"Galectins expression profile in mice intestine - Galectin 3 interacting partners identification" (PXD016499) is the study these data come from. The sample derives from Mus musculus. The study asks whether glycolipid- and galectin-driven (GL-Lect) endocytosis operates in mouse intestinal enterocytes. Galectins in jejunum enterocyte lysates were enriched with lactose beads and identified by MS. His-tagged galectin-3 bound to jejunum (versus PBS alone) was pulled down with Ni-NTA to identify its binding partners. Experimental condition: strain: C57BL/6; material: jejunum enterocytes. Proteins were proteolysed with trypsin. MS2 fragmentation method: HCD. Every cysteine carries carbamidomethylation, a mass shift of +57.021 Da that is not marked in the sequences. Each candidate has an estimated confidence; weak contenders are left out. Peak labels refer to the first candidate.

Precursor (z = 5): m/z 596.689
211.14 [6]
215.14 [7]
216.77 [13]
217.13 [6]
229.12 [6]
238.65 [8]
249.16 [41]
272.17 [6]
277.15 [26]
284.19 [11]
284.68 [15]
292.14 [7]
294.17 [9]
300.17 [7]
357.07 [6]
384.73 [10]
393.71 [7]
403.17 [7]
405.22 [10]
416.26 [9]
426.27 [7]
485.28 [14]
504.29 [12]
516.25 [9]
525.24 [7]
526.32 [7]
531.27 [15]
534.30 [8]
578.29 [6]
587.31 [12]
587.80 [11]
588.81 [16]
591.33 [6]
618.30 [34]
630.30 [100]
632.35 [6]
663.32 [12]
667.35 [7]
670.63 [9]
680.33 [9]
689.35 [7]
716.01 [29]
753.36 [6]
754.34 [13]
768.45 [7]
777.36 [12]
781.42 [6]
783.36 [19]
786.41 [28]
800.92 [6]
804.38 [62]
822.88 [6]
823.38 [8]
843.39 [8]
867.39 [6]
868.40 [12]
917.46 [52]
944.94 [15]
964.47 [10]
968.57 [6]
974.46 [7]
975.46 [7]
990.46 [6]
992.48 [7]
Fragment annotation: none
Likeliest peptide: unassigned